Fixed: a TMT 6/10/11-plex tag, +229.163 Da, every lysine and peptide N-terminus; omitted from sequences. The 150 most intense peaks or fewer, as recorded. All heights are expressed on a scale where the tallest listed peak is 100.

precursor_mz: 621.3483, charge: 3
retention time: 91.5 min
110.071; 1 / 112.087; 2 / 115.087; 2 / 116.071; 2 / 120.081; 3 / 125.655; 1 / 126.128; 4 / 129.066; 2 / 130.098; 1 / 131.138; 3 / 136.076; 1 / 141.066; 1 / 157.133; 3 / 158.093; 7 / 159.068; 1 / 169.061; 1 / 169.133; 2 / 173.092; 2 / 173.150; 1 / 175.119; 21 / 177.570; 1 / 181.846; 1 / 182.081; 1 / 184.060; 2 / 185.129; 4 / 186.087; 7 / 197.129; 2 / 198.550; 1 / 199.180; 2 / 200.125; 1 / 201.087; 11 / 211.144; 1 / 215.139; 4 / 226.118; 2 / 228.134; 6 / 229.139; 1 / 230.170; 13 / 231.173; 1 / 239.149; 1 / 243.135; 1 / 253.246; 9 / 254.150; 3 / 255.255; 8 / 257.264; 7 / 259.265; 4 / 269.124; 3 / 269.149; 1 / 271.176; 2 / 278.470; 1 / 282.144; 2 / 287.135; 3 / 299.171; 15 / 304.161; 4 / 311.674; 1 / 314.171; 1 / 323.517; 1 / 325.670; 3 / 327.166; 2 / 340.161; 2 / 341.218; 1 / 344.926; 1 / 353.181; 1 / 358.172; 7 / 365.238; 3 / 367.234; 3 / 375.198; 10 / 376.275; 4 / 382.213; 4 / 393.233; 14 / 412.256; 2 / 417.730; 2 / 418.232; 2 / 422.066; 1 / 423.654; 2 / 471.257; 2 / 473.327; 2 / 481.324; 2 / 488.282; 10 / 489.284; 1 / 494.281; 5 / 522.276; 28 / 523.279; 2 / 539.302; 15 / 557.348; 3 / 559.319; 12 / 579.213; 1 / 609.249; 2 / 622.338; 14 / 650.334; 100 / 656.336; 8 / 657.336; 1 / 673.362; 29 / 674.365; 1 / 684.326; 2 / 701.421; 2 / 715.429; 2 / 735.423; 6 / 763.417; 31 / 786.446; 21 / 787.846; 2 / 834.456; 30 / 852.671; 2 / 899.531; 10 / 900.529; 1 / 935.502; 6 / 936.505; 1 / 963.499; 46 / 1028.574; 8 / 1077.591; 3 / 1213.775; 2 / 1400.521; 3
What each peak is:
650.334: b3
963.499: b6
763.417: b4
834.456: b5
673.362: y6
522.276: b2
175.119: y1
786.446: y7
299.171: int. LNA
393.233: b1
230.170: tag ion
559.319: y5
201.087: int. AE
375.198: y3
488.282: y4
899.531: y8
1028.574: y9
656.336: y6-NH3
186.087: int. NA
358.172: y3-NH3
158.093: y1-NH3
228.134: int. LN
935.502: a6
735.423: a4
494.281: a2
126.128: tag reporter
304.161: y2
215.139: int. EL-CO
185.129: int. IA
365.238: a1
287.135: y2-NH3
131.138: tag reporter
157.133: int. IA-CO
173.092: int. AE-CO
471.257: y4-NH3
412.256: int. LLNA
523.279: b2 isotope
112.087: immonium R-NH3
341.218: int. LLN
314.171: int. IAE
243.135: int. EL
936.505: a6 isotope
136.076: immonium Y
674.365: y6 isotope
489.284: y4 isotope
229.139: int. LN isotope
657.336: y6-NH3 isotope
231.173: tag ion isotope
900.529: y8 isotope
Matches:
* YEQIAELLNAIAER 99%
Elemental formula: C80[13C]4H137N20[15N]O26
Calculated monoisotopic mass: 1861.0148 Da
Explained intensity: 76%
Backbone bonds with an ion: 13 of 13
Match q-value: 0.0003

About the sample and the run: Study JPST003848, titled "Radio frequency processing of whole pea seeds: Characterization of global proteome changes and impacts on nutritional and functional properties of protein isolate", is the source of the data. Organism(s): Lathyrus oleraceus subsp. oleraceus. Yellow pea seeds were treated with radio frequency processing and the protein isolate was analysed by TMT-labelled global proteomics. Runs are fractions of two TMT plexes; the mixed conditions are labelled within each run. Sample conditions: material: seed protein isolate. The digestion used trypsin. The instrument used was Q Exactive.